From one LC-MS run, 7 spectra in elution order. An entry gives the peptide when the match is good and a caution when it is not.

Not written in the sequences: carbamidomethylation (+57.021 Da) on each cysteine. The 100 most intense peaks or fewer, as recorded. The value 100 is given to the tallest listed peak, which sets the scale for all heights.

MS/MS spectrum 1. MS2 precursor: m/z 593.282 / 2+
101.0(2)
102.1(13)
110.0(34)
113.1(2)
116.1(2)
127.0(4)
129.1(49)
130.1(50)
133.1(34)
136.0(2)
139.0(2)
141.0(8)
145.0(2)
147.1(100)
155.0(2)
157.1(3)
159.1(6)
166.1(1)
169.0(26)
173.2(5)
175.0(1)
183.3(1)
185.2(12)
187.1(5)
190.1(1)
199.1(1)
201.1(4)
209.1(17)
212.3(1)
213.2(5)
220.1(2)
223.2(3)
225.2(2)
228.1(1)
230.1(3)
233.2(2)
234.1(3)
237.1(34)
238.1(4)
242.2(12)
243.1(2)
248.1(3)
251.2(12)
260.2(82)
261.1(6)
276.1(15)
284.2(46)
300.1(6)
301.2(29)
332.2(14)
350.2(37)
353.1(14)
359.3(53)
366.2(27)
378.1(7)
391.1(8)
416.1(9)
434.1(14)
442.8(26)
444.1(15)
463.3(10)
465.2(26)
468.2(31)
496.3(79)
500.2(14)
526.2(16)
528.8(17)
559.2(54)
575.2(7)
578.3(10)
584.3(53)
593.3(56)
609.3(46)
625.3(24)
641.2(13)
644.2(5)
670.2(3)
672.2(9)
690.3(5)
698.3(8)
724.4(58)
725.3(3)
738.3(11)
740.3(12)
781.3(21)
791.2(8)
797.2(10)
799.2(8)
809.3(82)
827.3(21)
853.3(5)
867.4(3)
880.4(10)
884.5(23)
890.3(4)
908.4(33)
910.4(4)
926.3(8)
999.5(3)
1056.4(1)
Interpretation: unidentified

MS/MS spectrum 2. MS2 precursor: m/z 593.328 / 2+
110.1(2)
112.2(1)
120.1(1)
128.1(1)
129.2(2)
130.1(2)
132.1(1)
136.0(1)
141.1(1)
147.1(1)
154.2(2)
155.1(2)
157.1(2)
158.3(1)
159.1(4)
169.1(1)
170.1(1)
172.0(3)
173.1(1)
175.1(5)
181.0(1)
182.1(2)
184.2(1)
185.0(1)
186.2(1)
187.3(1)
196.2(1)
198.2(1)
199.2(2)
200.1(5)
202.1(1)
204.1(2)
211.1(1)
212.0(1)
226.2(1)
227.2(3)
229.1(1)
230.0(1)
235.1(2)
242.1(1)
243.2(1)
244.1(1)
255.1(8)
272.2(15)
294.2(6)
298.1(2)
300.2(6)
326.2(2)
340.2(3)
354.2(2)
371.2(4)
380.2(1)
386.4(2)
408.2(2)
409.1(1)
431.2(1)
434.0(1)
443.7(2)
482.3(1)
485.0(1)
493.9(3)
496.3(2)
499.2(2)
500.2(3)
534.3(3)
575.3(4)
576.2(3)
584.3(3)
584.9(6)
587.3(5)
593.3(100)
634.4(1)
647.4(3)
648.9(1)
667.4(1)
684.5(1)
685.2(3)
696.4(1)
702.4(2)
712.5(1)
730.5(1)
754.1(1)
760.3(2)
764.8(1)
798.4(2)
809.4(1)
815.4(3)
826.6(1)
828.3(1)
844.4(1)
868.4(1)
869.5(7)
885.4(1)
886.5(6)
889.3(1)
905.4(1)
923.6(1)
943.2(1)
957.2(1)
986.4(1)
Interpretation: WLAIDANARR [0.90]
Ion assignments: 272.2 [a2+]; 869.5 [y8-NH3+]; 886.5 [y8+]; 300.2 [b2+]; 294.2 [y5++]; 587.3 [y5+]; 175.1 [y1+]; 371.2 [b3+]; 815.4 [y7+]; 584.3 [parent-H2O++]; 443.7 [y8++]; 798.4 [y7-NH3+]; 408.2 [y7++]; 157.1 [y1-H2O+]; 702.4 [y6+]; 868.4 [y8-H2O+]

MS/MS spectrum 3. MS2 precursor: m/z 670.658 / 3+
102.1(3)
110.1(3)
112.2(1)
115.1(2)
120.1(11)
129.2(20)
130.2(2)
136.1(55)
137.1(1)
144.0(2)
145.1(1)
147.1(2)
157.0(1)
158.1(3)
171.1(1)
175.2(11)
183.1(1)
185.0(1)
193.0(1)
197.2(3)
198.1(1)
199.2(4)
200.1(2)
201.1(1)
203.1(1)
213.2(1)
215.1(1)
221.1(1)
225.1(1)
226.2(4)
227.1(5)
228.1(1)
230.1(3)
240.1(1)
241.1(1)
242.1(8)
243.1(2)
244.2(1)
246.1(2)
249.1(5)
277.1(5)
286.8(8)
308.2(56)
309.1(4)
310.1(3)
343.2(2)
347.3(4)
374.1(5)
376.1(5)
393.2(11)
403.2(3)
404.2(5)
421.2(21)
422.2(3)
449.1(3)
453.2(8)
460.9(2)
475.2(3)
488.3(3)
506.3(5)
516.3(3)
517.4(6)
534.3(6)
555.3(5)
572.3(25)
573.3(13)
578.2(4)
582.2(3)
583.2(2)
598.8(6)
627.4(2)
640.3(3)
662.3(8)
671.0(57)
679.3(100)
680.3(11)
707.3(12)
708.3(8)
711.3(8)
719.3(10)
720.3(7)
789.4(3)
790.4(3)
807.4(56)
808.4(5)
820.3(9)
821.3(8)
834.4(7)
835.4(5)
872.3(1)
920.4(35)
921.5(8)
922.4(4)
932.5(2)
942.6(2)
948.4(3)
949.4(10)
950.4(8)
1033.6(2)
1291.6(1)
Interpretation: RYEEELEINDFPQTAR [0.99]
Ion assignments: 679.3 [a5+]; 136.1 [immonium Y]; 572.3 [y5+]; 421.2 [a3+]; 129.2 [a1+]; 707.3 [b5+]; 120.1 [immonium F]; 175.2 [y1+]; 719.3 [y6+]; 949.4 [b7+]; 820.3 [b6+]; 711.3 [b11-NH3++ or b11-H2O++]; 950.4 [b7+ 13C]; 834.4 [y7+]; 555.3 [y5-NH3+]; 347.3 [y3+]; 578.2 [b4+]; 948.4 [y8+]; 158.1 [y1-NH3+]; 449.1 [b3+]; 246.1 [y2+]; 1291.6 [b10+]

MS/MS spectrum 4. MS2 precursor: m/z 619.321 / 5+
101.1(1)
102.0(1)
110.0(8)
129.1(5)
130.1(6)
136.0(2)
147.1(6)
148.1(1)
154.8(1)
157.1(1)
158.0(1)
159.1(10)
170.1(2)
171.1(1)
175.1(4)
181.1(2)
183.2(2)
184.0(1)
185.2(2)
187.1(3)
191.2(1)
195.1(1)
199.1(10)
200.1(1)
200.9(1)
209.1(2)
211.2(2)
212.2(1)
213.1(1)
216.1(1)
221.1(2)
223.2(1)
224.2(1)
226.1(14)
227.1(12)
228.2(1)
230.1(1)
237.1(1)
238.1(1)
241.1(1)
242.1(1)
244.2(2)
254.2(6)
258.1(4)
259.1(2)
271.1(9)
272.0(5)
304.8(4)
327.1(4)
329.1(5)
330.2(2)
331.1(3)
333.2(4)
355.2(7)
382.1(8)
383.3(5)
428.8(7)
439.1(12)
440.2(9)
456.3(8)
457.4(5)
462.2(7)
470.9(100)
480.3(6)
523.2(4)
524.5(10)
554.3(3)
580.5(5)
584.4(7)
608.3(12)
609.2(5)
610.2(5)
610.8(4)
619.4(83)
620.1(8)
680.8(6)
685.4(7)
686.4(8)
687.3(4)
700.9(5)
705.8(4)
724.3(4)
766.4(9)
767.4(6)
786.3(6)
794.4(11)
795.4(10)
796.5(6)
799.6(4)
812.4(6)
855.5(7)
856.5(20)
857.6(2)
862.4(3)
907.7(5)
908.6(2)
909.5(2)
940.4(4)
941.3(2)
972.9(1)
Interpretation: no peptide assigned

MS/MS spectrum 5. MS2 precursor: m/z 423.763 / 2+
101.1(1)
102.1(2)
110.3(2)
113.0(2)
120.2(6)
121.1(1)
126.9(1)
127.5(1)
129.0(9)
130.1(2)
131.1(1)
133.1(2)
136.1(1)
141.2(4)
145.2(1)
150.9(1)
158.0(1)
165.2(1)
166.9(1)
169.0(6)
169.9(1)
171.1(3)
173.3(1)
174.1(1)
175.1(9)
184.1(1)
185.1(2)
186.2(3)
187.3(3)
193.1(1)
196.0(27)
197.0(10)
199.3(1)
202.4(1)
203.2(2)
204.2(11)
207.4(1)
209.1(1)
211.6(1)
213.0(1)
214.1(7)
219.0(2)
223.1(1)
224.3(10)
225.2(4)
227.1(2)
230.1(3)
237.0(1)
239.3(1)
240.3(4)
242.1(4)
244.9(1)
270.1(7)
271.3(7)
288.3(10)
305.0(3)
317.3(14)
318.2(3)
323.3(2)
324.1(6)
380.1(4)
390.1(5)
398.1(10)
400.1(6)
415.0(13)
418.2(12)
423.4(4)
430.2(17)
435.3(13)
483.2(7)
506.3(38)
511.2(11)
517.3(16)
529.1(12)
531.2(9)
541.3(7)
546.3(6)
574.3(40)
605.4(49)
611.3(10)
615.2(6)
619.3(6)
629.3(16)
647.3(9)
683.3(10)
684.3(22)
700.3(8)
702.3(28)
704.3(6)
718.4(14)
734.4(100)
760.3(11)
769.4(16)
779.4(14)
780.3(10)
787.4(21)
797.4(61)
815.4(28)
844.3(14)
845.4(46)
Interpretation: QLVAFIR [0.98]
Ion assignments: 605.4 [y5+]; 506.3 [y4+]; 718.4 [y6+]; 415.0 [parent-H2O++]; 435.3 [y3+]; 418.2 [y3-NH3+]; 288.3 [y2+]; 175.1 [y1+]; 214.1 [a2+]; 270.1 [y2-H2O+]; 541.3 [b5-H2O+]; 120.2 [immonium F]; 324.1 [b3-NH3+]; 242.1 [b2+]; 323.3 [b3-H2O+]

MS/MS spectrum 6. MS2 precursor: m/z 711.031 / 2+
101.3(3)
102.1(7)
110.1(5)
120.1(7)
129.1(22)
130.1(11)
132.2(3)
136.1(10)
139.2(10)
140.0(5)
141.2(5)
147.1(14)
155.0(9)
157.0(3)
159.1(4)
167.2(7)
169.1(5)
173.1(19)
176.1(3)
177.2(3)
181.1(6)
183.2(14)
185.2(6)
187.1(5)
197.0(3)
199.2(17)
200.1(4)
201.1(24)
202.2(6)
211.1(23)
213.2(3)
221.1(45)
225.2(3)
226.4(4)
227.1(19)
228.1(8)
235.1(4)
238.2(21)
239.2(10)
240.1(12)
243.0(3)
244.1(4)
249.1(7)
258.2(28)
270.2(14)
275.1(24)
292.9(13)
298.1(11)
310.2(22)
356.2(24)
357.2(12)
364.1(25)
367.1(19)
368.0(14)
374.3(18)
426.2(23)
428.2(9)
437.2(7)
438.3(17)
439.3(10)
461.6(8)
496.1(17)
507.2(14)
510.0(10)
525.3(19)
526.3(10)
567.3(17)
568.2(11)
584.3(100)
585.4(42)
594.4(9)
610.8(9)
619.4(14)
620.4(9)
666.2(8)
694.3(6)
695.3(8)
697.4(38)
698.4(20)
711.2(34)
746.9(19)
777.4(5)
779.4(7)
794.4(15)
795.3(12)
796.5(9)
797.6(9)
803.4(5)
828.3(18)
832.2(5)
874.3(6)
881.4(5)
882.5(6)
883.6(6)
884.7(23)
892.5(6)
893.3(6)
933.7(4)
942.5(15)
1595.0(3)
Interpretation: no reliable match

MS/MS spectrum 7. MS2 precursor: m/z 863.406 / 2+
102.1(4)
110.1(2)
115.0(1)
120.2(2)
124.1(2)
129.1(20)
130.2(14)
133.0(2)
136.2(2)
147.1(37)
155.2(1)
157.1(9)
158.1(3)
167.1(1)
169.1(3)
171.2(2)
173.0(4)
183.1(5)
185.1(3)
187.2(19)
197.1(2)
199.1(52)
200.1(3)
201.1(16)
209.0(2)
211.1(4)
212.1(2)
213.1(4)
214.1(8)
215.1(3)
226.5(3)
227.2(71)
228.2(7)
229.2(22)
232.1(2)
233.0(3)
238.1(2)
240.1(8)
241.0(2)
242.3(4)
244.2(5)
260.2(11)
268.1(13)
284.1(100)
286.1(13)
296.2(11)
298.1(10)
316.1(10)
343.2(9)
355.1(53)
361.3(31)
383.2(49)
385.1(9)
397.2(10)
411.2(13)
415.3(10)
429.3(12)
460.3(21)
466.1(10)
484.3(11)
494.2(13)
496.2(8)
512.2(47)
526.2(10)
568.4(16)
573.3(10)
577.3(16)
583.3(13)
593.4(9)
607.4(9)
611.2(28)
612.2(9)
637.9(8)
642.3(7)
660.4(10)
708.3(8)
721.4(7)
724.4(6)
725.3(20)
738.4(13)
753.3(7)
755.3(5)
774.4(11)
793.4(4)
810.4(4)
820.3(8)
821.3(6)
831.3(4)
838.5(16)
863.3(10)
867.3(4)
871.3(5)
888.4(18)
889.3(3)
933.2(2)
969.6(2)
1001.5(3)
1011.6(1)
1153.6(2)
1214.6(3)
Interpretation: no confident match

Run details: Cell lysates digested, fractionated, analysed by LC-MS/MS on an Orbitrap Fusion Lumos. The enzyme used for digestion was trypsin. The peptides were measured on Orbitrap Fusion Lumos. Expect fragment mass errors of up to 0.5 m/z.